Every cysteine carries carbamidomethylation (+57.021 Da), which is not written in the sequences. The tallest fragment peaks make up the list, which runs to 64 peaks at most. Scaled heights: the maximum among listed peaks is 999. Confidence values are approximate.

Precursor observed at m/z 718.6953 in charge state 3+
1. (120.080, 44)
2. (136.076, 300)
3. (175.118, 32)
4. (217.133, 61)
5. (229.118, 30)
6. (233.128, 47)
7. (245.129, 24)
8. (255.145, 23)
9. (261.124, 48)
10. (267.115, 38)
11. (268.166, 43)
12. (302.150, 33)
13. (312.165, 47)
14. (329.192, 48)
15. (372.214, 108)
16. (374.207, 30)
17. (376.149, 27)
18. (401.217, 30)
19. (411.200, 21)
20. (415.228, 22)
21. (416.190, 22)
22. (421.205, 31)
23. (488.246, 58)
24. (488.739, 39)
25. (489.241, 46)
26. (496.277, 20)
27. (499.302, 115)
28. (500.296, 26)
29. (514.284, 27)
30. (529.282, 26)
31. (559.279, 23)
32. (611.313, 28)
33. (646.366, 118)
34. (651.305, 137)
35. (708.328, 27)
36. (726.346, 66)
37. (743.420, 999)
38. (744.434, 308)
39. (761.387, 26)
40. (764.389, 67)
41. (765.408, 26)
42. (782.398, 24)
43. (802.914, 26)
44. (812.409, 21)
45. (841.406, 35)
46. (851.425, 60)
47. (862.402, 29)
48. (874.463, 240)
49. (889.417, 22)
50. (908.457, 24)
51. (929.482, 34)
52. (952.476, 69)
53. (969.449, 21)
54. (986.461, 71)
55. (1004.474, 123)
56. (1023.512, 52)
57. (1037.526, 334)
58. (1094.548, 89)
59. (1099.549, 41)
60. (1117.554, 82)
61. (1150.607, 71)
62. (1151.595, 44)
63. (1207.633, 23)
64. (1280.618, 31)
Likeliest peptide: ENKGSIDPYLYMPFGIGPR
Estimated confidence: high, 99%
Modifications: none
Error: +1.2 ppm
From protein: Cytochrome P450 3A41 (Cyp3a41a, Q9JMA7)
Protein positions: 423-441
Measured neutral mass: 2153.064 Da
Assigned peaks: [(175.118, "y1"), (329.192, "y3"), (499.302, "y5"), (646.366, "y6"), (743.420, "y7"), (372.214, "y7++"), (874.463, "y8"), (1037.526, "y9"), (1150.607, "y10"), (841.406, "b8"), (421.205, "b8++"), (1004.474, "b9"), (1117.554, "b10"), (559.279, "b10++"), (1280.618, "b11"), (255.145, "y2-NH3"), (312.165, "y3-NH3"), (411.200, "b4-H2O"), (611.313, "b6-H2O"), (726.346, "b7-H2O"), (986.461, "b9-H2O"), (1099.549, "b10-H2O"), (217.133, "internal-PF-CO"), (229.118, "internal-ID"), (233.128, "internal-PY-CO"), (245.129, "internal-PF"), (261.124, "internal-PY"), (268.166, "internal-IGP"), (302.150, "internal-PFG"), (374.207, "internal-PYL"), (376.149, "internal-DPY"), (120.080, "imm. F"), (136.076, "imm. Y")]

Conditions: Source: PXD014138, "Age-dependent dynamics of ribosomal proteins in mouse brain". Taxon: Mus musculus. Sample conditions: strain: CD-1 IGS. Peptides were produced with trypsin as the protease. Spectra from Orbitrap Fusion.